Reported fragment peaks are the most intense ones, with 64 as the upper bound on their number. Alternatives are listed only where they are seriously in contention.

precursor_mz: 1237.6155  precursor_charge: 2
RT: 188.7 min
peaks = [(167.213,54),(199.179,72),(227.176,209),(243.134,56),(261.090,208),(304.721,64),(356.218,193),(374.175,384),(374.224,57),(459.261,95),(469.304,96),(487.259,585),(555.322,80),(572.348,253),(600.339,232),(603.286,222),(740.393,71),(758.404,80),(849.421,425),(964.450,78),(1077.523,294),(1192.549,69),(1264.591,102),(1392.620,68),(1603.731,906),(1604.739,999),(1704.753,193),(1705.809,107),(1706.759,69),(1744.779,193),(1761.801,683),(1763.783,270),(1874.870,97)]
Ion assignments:
603.286,y5
849.421,y7
964.450,y8
1077.523,y9
1192.549,y10
1392.620,y12
1603.731,y14
1704.753,y15
1761.801,y16
1874.870,y17
227.176,b2
487.259,b4
600.339,b5
1744.779,y16-NH3
199.179,a2
459.261,a4
572.348,a5
243.134,int(EL)
261.090,int(ME)
356.218,int(ELI)
374.175,int(LME)
1604.739,y14 M+1
Hits:
1) LLMELIGTPNEADLDFVNENAR | 98%
Calculated monoisotopic mass: 2473.2159 Da
Precursor error: +0.2 ppm
Intensity explained: 86%
Backbone bonds with an ion: 12 of 21
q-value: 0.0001
Precursor neutral mass: 2473.216 Da

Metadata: Peptides were generated by digestion with trypsin. MS/MS acquired on Q Exactive.